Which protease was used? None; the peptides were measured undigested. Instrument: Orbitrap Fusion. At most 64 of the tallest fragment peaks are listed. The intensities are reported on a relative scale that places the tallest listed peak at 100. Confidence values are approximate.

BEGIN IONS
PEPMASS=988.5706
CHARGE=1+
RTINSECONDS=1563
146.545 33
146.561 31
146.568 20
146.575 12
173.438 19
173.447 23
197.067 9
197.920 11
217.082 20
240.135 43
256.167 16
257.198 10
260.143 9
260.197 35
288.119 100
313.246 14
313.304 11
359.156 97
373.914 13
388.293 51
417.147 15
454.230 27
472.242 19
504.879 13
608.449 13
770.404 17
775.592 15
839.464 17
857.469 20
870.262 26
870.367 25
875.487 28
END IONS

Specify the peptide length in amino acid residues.
9 amino acid residues.

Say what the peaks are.
y2+ +KL 260.197; y3+ +K 388.293; b2+ +SE 217.082; b3+ +A 288.119; b4+ +A 359.156; b5+ +L 472.242; b8+ +EKK 857.469; b5-H2O+ 454.230; b8-H2O+ 839.464; internal AAL 256.167; internal KK 257.198

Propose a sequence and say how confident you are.
#1 SEAALEKKL [very strong, 99%]

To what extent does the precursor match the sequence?
The mass error is +3.3 ppm, as the calculated m/z is 988.5673.